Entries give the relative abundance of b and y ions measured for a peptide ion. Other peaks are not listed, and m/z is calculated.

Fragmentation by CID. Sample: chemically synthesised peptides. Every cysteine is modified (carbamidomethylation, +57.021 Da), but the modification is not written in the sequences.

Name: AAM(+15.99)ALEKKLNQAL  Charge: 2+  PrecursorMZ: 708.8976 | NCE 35
290.117 20 b(3)
331.198 8 y(3)
361.154 30 b(4)
366.191 6 b(7)(2+)
430.239 3 b(8)(2+)
445.241 17 y(4)
472.282 9 y(8)(2+)
474.238 37 b(5)
486.781 3 b(9)(2+)
528.824 10 y(9)(2+)
543.802 11 b(10)(2+)
558.325 26 y(5)
564.343 21 y(10)(2+)
603.281 54 b(6)
607.832 40 b(11)(2+)
637.860 58 y(11)(2+)
643.350 100 b(12)(2+)
673.379 30 y(12)(2+)
686.420 73 y(6)
731.376 5 b(7)
814.515 80 y(7)
859.471 23 b(8)
943.557 74 y(8)
972.555 42 b(9)
1056.641 33 y(9)
1086.598 27 b(10)
1127.678 24 y(10)
1214.656 2 b(11)
1285.693 1 b(12)

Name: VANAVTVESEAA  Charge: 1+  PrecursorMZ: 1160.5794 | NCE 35
455.261 1 b(5)
556.309 2 b(6)
605.278 1 y(6)
655.377 10 b(7)
706.325 4 y(7)
784.420 14 b(8)
805.394 1 y(8)
871.452 10 b(9)
990.474 1 y(10)
1000.495 42 b(10)
1071.532 100 b(11)

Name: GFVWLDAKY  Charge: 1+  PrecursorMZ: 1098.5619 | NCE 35
310.176 1 y(2)
381.213 8 y(3)
490.245 28 b(4)
496.240 17 y(4)
603.329 38 b(5)
609.324 15 y(5)
718.356 23 b(6)
789.393 100 b(7)
795.404 32 y(6)
894.472 11 y(7)
917.488 18 b(8)

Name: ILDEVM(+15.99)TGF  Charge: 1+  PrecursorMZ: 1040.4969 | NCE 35
324.155 3 y(3)
342.202 1 b(3)
471.191 54 y(4)
570.259 53 y(5)
699.302 32 y(6)
717.349 88 b(6)
814.329 16 y(7)
818.396 100 b(7)
875.418 85 b(8)
927.413 10 y(8)